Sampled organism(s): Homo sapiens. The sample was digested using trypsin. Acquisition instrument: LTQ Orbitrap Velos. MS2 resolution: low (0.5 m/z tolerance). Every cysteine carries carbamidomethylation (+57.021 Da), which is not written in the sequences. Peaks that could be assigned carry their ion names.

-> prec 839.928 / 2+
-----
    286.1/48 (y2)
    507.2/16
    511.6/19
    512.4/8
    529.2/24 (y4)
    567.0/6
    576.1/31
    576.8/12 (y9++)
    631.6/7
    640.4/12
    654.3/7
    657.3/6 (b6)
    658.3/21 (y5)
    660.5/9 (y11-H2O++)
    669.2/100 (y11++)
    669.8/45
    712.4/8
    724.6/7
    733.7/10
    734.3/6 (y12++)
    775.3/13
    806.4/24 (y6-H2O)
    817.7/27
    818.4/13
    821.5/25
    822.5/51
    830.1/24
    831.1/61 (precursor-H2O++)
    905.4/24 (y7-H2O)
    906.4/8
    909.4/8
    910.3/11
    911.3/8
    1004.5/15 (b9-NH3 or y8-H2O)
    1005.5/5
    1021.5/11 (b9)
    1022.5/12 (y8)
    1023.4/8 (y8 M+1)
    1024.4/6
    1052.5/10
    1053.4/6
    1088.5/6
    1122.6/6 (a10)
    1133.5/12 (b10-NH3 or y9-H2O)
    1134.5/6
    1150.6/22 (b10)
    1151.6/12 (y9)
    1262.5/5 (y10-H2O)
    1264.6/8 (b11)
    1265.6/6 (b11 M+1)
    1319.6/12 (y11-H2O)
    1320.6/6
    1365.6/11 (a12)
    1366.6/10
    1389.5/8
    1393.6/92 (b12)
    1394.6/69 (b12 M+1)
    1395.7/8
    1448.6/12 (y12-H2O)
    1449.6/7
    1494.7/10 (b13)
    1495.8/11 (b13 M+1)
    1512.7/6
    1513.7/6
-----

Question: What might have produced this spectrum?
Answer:
* LVEGEEVVR[+10.0083]ENETR[+10.0083], very high, 99%

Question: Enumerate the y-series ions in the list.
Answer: y2, y4, y5, y8, y9, y11 and y12.